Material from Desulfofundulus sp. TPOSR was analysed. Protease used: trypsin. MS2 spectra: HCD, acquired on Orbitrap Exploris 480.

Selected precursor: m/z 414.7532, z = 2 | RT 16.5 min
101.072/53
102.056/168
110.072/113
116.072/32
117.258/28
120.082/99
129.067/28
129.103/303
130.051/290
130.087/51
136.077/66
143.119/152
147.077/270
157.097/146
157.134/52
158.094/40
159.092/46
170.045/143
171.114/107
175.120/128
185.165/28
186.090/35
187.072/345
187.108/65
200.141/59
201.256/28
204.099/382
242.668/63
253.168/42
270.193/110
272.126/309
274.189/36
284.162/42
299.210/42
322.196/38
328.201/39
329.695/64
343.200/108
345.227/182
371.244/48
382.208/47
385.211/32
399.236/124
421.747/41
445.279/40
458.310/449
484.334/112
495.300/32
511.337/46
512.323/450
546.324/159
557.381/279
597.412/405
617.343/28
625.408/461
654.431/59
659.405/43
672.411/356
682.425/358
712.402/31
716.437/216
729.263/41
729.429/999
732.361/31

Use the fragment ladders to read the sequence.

The precursor appears at m/z 414.7532 with charge 2+; its neutral mass is 827.492 Da.

y ions in order from the C-terminus, measured from water plus a proton (19.018):
y1 175.120: +156.102 = R
y2 274.189: +99.069 = V
y3 345.227: +71.038 = A
y4 458.310: +113.083 = L/I
y5 557.381: +99.071 = V
y6 672.411: +115.030 = D
y7 729.429: +57.018 = G
Last y ion to MH+: 99.07 = V

b ladder, starting at 1.007 for a proton, read from the N-terminus:
b(n) 157.097: +156.090 = a gap consistent with R, or G + V
b(n) 272.126: +115.029 = D

The match is VGDVIAVR (calculated mass 827.487 Da). These steps cannot tell L from I.

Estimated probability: 99%
Fragment matches: 729.43 (y7+), 458.31 (y4+), 672.41 (y6+), 272.13 (b3+), 129.10 (a2+), 557.38 (y5+), 345.23 (y3+), 157.10 (b2+), 175.12 (y1+), 158.09 (y1-NH3+), 328.20 (y3-NH3+), 274.19 (y2+), 385.21 (int. GDVI), 712.40 (y7-NH3+)